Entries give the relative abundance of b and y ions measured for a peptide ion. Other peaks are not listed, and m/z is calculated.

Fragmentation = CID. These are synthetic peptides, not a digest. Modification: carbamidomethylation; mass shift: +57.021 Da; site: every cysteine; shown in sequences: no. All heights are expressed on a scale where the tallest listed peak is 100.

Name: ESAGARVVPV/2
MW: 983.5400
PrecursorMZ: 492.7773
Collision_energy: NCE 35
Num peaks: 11
217.08 5 b2
288.12 5 b3
345.14 8 b4
349.22 2 y7^2
384.74 8 y8^2
416.18 22 b5
428.26 9 y9^2
569.38 100 y5
640.41 14 y6
697.44 17 y7
768.47 11 y8

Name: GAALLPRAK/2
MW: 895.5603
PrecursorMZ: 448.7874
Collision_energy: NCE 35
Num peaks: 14
200.10 17 b3
292.70 2 y5^2
313.19 25 b4
349.24 13 y6^2
374.25 1 y3
384.76 38 y7^2
420.28 3 y8^2
426.27 24 b5
471.30 100 y4
584.39 52 y5
679.42 1 b7
697.47 14 y6
750.46 4 b8
768.51 6 y7

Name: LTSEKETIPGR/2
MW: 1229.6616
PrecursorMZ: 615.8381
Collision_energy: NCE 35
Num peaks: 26
175.12 4 y1
215.14 6 b2
232.14 3 y2
302.17 2 b3
329.19 99 y3
344.68 3 b6^2
395.20 6 b7^2
400.73 17 y7^2
431.21 14 b4
442.28 24 y4
451.75 2 b8^2
465.26 5 y8^2
500.27 15 b9^2
508.77 78 y9^2
528.78 3 b10^2
543.32 74 y5
559.31 41 b5
672.37 100 y6
688.35 30 b6
789.40 15 b7
800.46 45 y7
902.48 54 b8
929.51 12 y8
999.54 3 b9
1016.54 21 y9
1056.56 3 b10

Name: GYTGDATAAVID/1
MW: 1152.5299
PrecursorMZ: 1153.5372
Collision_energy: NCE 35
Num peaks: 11
494.19 1 b5
565.23 4 b6
589.32 3 y6
660.36 1 y7
666.27 4 b7
737.31 9 b8
808.35 25 b9
832.40 3 y9
907.42 100 b10
933.45 3 y10
1020.50 87 b11

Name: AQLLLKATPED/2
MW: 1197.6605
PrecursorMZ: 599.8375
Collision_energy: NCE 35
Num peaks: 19
200.10 11 b2
263.09 1 y2
313.19 19 b3
360.14 75 y3
426.27 13 b4
461.19 10 y4
468.80 3 b9^2
500.29 2 y9^2
532.22 4 y5
533.32 27 b10^2
539.36 17 b5
564.32 2 y10^2
660.32 23 y6
667.45 4 b6
738.49 12 b7
773.40 34 y7
839.53 100 b8
886.49 32 y8
999.57 36 y9

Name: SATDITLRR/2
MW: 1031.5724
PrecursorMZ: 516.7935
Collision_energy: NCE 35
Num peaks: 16
159.08 2 b2
175.12 12 y1
260.12 2 b3
273.18 2 y4^2
329.72 100 y5^2
331.22 4 y2
375.15 4 b4
387.24 6 y6^2
437.76 10 y7^2
444.30 3 y3
473.28 4 y8^2
488.24 4 b5
545.35 6 y4
658.44 3 y5
773.46 1 y6
858.47 18 b8

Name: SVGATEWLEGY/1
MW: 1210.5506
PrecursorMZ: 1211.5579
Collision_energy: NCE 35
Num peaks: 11
481.23 3 y4
545.26 8 b6
667.31 30 y5
731.34 21 b7
796.35 11 y6
844.42 51 b8
897.40 15 y7
968.44 8 y8
973.46 88 b9
1025.46 42 y9
1030.48 100 b10

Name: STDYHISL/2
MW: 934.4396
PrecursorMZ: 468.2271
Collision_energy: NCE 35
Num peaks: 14
189.09 28 b2
219.13 15 y2
304.11 6 b3
332.22 4 y3
359.16 4 b6^2
374.19 3 y6^2
402.68 9 b7^2
424.71 7 y7^2
604.24 6 b5
632.34 17 y5
717.32 18 b6
747.37 100 y6
804.35 24 b7
848.41 3 y7

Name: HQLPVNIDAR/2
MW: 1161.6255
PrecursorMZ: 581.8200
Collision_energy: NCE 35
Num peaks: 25
175.12 3 y1
246.16 39 y2
266.12 25 b2
288.17 3 b5^2
344.19 13 y6^2
345.19 3 b6^2
361.18 37 y3
379.21 14 b3
392.72 11 y7^2
401.73 3 b7^2
449.26 3 y8^2
459.25 5 b8^2
474.27 5 y4
476.26 1 b4
513.29 6 y9^2
575.33 3 b5
588.31 3 y5
687.38 3 y6
689.37 1 b6
784.43 100 y7
802.46 6 b7
897.52 74 y8
917.48 76 b8
988.52 4 b9
1025.57 16 y9

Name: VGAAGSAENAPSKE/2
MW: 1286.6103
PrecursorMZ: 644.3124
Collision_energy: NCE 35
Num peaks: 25
228.13 4 b3
276.16 6 y2
299.17 6 b4
356.19 3 b5
363.19 4 y3
443.22 2 b6
460.24 100 y4
514.26 3 b7
530.75 6 y11^2
531.28 22 y5
566.27 13 y12^2
570.79 6 b13^2
594.78 7 y13^2
757.35 10 b9
774.36 18 y7
828.38 63 b10
845.40 24 y8
925.44 4 b11
932.43 19 y9
989.45 44 y10
1012.47 12 b12
1060.49 13 y11
1131.53 1 y12
1140.56 2 b13
1188.55 2 y13